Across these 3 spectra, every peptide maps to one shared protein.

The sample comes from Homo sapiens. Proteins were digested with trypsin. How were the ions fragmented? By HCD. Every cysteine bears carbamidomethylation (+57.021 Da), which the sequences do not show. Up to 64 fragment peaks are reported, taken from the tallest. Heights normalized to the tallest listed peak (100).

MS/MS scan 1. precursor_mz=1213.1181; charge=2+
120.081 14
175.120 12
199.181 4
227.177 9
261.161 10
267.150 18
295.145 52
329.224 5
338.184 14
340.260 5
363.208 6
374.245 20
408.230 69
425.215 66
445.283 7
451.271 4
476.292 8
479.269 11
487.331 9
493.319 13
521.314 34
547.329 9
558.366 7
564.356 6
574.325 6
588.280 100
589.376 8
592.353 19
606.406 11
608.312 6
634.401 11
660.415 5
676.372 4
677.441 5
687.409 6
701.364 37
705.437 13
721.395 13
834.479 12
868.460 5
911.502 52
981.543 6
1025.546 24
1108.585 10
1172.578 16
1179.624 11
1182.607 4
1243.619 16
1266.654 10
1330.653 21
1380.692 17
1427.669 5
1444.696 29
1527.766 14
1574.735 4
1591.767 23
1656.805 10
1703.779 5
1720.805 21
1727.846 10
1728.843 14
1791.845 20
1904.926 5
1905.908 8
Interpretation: FFLLLAEFNSAM[Oxidation]NPIIYSYR
Est. probability: 0.99
Assigned peaks:
m/z 120.081: F immonium
m/z 175.120: y1
m/z 199.181: int LL-CO
m/z 227.177: int LL
m/z 261.161: int FL
m/z 267.150: a2
m/z 295.145: b2
m/z 338.184: y2
m/z 340.260: int LLL
m/z 374.245: int FLL
m/z 408.230: b3
m/z 425.215: y3
m/z 487.331: int FLLL
m/z 493.319: a4
m/z 521.314: b4
m/z 574.325: int PIIYS
m/z 588.280: y4
m/z 606.406: a5
m/z 634.401: b5
m/z 677.441: a6
m/z 701.364: y5
m/z 705.437: b6
m/z 834.479: b7
m/z 911.502: y7
m/z 981.543: b8
m/z 1025.546: y8
m/z 1108.585: y9-CH4SO
m/z 1172.578: y9
m/z 1179.624: y10-CH4SO
m/z 1243.619: y10
m/z 1266.654: y11-CH4SO
m/z 1330.653: y11
m/z 1380.692: y12-CH4SO
m/z 1427.669: y12-NH3
m/z 1444.696: y12
m/z 1527.766: y13-CH4SO
m/z 1574.735: y13-NH3
m/z 1591.767: y13
m/z 1656.805: y14-CH4SO
m/z 1703.779: y14-NH3
m/z 1720.805: y14
m/z 1727.846: y15-CH4SO
m/z 1728.843: y15-CH4SO isotope
m/z 1791.845: y15
m/z 1904.926: y16

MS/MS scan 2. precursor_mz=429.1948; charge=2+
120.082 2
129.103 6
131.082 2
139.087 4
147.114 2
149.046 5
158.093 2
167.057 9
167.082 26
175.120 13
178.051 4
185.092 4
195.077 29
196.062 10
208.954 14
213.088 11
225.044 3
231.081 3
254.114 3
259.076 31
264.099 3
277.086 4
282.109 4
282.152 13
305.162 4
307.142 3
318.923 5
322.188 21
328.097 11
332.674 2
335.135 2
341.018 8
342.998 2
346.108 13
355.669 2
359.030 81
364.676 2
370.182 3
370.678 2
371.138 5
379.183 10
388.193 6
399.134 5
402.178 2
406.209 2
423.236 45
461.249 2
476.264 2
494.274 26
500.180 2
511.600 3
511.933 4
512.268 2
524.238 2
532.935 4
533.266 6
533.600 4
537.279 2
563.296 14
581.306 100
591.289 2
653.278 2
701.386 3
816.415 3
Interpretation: EM[Oxidation]SATFR
Est. probability: 0.99
Assigned peaks:
m/z 120.082: F immonium
m/z 158.093: y1-NH3
m/z 175.120: y1
m/z 213.088: b2-CH4SO
m/z 259.076: b2-H2O
m/z 277.086: b2
m/z 282.152: y5-H2O^2
m/z 305.162: y2-NH3
m/z 322.188: y2
m/z 332.674: y6-CH4SO^2
m/z 346.108: b3-H2O
m/z 355.669: y6-H2O^2
m/z 364.676: y6^2
m/z 406.209: y3-NH3
m/z 423.236: y3
m/z 476.264: y4-H2O
m/z 494.274: y4
m/z 563.296: y5-H2O
m/z 581.306: y5

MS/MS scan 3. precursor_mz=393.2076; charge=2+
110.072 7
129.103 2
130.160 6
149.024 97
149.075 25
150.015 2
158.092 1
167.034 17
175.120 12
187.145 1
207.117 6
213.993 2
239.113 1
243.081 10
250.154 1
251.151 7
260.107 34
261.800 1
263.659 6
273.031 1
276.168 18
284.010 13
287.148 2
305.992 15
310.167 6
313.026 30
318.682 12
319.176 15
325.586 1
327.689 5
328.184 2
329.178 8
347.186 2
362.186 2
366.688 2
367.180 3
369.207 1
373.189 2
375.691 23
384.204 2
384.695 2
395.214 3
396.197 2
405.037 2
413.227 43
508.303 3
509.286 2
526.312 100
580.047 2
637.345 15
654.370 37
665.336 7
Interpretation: MQLHTR
Est. probability: 0.99
Assigned peaks:
m/z 110.072: H immonium
m/z 158.092: y1-NH3
m/z 175.120: y1
m/z 239.113: int HT
m/z 243.081: b2-NH3
m/z 251.151: int LH
m/z 260.107: b2
m/z 263.659: y4^2
m/z 276.168: y2
m/z 318.682: y5-H2O^2
m/z 319.176: y5-NH3^2
m/z 327.689: y5^2
m/z 373.189: b3
m/z 384.204: precursor-H2O^2
m/z 384.695: precursor-NH3^2
m/z 395.214: y3-H2O
m/z 396.197: y3-NH3
m/z 413.227: y3
m/z 508.303: y4-H2O
m/z 509.286: y4-NH3
m/z 526.312: y4
m/z 637.345: y5-NH3
m/z 654.370: y5

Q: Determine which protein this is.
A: Lysophosphatidic acid receptor 1 (LPAR1, Q92633).

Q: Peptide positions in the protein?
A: MQLHTR (153-158), FFLLLAEFNSAMNPIIYSYR (295-314), EMSATFR (317-323).

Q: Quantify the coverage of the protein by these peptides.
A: The sequence coverage is 33 of 364 residues, equal to 9%.